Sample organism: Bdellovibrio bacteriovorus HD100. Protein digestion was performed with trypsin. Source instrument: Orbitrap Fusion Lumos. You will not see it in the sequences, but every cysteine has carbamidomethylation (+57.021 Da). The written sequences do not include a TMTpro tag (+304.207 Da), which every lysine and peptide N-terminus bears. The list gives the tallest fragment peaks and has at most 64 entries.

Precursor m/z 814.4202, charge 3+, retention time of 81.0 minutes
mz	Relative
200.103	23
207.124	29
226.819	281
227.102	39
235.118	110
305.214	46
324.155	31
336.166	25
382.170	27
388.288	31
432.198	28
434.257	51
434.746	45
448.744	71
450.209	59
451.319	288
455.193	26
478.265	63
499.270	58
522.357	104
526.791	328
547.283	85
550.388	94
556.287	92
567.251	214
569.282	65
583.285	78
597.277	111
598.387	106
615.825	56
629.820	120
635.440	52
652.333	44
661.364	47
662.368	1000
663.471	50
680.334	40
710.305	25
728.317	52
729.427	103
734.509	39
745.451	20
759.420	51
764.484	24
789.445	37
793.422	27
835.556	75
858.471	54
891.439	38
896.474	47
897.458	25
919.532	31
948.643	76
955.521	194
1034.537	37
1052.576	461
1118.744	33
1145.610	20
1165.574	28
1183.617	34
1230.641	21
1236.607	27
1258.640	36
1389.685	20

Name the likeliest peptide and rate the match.
ELDPHTNFMPPEMFK (confidence 99%)

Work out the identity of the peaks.
y1 at 451.319, y2 at 598.387, y3 at 729.427, y4 at 858.471, y5 at 955.521, y5++ at 478.265, y6 at 1052.576, y6++ at 526.791, y7 at 1183.617, b1 at 434.257, b3 at 662.368, b4 at 759.420, b5 at 896.474, b5++ at 448.744, b6++ at 499.270, b7++ at 556.287, b8 at 1258.640, b8++ at 629.820, b9 at 1389.685, b7-H2O++ at 547.283, a8 at 1230.641, PH-CO internal at 207.124, PE internal at 227.102, PH internal at 235.118, PPE internal at 324.155, PHT internal at 336.166, PHTN internal at 450.209, MPPE internal at 455.193, PHTNF internal at 597.277, PHTNFM internal at 728.317, whole tag at 305.214

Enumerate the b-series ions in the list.
b1, b3, b4, b5, b6, b7, b8 and b9.

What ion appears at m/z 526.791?
m/z 526.791 is due to y6++, that is, the last 6 residues (PPEMFK), charge 2+.